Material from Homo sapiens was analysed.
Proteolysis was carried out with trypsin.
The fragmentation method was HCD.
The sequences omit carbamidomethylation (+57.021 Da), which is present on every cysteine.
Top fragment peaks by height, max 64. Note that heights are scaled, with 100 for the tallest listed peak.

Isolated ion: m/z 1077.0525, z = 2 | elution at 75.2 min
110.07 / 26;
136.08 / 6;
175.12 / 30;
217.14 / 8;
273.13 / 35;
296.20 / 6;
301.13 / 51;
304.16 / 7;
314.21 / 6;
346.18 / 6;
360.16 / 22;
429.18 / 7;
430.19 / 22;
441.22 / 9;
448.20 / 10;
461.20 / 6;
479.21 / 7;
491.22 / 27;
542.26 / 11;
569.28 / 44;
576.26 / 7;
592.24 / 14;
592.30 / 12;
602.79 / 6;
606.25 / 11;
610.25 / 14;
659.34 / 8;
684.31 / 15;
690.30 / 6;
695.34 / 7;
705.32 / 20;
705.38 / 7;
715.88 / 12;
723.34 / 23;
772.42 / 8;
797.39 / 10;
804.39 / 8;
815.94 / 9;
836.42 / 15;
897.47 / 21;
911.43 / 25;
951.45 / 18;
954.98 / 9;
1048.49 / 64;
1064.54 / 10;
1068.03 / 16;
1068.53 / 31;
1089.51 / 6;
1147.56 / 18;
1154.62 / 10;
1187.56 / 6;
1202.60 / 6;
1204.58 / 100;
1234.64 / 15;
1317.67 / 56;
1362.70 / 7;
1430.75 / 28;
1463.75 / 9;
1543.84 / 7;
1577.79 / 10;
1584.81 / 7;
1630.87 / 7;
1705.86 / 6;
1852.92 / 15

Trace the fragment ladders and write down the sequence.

Precursor (2+) at m/z 1077.0525: neutral mass 2152.090 Da.

y ladder, starting at 19.018 for water plus a proton, read from the C-terminus:
y1 175.12: +156.10 = R
y2 304.16: +129.04 = E
y3 441.22: +137.06 = H
y4 569.28: +128.06 = Q
y5 684.31: +115.03 = D
y6 797.39: +113.08 = L/I
y7 911.43: +114.04 = N
y8 1048.49: +137.06 = H
y9 1147.56: +99.07 = V
y10 1204.58: +57.02 = G
y11 1317.67: +113.09 = L/I
y12 1430.75: +113.08 = L/I
y13 1543.84: +113.09 = L/I
y14 1630.87: +87.03 = S
Whole peptide (MH+) minus the last y ion: 522.23 = an unresolved gap

b series, read from the N-terminus, beginning at a proton (1.007):
b? 360.16: +359.15 = an unresolved gap
b? 610.25: +250.09 = a gap that may be S + Y (this step gives no order)
b? 723.34: +113.09 = L/I
b? 836.42: +113.08 = L/I
b? 1584.81: +748.39 = an unresolved gap

Across the two ladders, b 360.16 to the complement of y 1630.87: 163.08 = Y

Combined: (359.15 Da)YSLLLGVHNLDQHER. These steps give only the mass of each gap. Any L could be I.

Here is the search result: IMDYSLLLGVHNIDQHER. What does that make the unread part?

359.15 = IMD (calculated 359.151)
Its calculated mass is 2152.074 Da, and the precursor gives 2152.090.

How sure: 0.90
Explained peaks:
175.12,y1
304.16,y2
441.22,y3
569.28,y4
684.31,y5
797.39,y6
911.43,y7
1048.49,y8
1147.56,y9
1204.58,y10
602.79,y10^2+
1317.67,y11
659.34,y11^2+
1430.75,y12
715.88,y12^2+
1543.84,y13
772.42,y13^2+
1630.87,y14
815.94,y14^2+
897.47,y15^2+
954.98,y16^2+
360.16,b3
610.25,b5
723.34,b6
836.42,b7
1584.81,b14
1187.56,y10-NH3
592.24,b5-H2O
705.32,b6-H2O
217.14,a2
695.34,a6
1068.03,prec-H2O^2+
1068.53,prec-NH3^2+
296.20,int(SLL-H2O)
314.21,int(SLL)
479.21,int(DYSL)
110.07,immonium H
136.08,immonium Y